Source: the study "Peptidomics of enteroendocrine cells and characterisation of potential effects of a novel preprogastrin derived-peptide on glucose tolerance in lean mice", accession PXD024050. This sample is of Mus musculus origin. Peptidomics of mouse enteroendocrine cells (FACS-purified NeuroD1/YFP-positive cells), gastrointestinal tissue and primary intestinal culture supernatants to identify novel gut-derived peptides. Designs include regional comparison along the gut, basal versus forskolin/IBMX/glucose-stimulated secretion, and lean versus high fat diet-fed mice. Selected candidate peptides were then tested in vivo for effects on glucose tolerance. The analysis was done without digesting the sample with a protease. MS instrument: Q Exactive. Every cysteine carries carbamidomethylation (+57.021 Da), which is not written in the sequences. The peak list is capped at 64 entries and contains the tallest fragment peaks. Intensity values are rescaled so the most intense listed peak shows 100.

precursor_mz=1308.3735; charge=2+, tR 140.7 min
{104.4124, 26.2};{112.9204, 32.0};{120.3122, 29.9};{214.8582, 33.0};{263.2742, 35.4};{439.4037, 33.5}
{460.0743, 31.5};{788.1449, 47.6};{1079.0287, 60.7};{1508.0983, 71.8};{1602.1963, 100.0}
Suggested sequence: no peptide assigned
Observed mass: 2614.732 Da